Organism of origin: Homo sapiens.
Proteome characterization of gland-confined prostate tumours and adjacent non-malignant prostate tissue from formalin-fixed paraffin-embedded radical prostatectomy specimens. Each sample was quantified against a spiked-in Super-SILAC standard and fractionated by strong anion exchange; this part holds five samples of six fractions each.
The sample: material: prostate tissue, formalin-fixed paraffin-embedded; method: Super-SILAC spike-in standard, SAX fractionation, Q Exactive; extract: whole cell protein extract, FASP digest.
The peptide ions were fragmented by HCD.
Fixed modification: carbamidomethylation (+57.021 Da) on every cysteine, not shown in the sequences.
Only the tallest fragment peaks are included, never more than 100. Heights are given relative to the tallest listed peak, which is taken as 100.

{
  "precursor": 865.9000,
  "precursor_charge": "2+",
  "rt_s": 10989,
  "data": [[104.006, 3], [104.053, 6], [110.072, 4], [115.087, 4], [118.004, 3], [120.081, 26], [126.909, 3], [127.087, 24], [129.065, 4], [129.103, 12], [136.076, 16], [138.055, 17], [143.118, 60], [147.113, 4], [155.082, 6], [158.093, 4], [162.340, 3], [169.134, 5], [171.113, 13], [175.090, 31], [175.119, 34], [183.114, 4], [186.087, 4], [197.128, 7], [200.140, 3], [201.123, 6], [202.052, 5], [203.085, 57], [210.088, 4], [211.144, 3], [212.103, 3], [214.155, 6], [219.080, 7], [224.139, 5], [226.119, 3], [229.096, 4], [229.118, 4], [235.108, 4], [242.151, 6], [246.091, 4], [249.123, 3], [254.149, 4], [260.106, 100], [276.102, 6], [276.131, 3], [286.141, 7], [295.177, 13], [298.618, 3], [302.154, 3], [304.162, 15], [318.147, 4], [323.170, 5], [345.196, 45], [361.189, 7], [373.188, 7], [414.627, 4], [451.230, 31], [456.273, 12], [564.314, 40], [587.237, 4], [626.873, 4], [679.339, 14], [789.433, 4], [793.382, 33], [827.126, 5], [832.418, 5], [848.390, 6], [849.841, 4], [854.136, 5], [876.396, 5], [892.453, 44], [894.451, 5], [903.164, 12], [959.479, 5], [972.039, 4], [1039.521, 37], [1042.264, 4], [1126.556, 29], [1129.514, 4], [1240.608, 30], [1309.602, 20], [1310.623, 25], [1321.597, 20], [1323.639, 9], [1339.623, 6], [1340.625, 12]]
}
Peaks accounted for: y1 +R 175.12; y2 +E 304.16; y3 +F 451.23; y4 +I 564.31; y5 +D 679.34; y6 +N 793.38; y7 +V 892.45; y8 +F 1039.52; y9 +S 1126.56; y1-NH3 158.09; y11-CH4SO 1323.64; b5-H2O 587.24; a2 203.09; internal GIM[Oxidation] 318.15; internal FVN 361.19; immonium M 104.05; immonium F 120.08
Matches: {"[Acetyl]-MGIM[Oxidation]NSFVNDIFER": "probable, 90%", "[Acetyl]-M[Oxidation]GIMNSFVNDIFER": "outside chance, 5%"}
Too few site-determining ions to place the modification firmly.
Mods: acetylation on the N-terminus and oxidation on M4
Elemental formula: C75H115N19O24S2
Calculated mass: 1729.7804 Da
Precursor mass error: +2.9 ppm
Backbone bonds with an ion: 9 of 13